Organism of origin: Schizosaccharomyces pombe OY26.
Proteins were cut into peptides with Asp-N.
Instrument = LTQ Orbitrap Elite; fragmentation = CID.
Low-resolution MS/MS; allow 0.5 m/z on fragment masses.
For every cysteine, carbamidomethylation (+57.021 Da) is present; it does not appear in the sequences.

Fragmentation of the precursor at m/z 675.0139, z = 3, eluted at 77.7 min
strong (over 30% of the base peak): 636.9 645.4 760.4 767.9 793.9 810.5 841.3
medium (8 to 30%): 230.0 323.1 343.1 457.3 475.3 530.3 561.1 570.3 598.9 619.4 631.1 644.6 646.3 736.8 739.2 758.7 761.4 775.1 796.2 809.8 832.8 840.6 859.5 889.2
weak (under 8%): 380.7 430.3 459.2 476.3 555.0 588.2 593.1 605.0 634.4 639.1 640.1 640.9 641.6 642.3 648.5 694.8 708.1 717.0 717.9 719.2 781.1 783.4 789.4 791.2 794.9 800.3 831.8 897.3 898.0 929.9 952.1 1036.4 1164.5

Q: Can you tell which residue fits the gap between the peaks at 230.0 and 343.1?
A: Delta = 113.1; match: leucine or isoleucine (L/I) (residue mass 113.1).

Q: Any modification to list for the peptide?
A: No modification to report.

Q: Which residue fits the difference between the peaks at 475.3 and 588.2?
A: Delta = 112.9; match: leucine or isoleucine (L/I) (residue mass 113.1).

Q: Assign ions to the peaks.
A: y4 at 475.3; y5 at 588.2; y6 at 645.4; y6 2+ at 323.1; y7 at 760.4; y7 2+ at 380.7; y8 at 859.5; y8 2+ at 430.3; y10 2+ at 530.3; y13 2+ at 739.2; y15 2+ at 841.3; y15 3+ at 561.1; y16 3+ at 598.9; y17 3+ at 636.9; b2 at 230.0; b3 at 343.1; b10 at 1164.5; b14 2+ at 775.1; y4-H2O at 457.3; y5-H2O at 570.3; y6 isotope at 646.3; y7 isotope at 761.4

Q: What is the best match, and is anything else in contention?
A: DNLFGCKESLVDGIKRAT
Match confidence: 0.99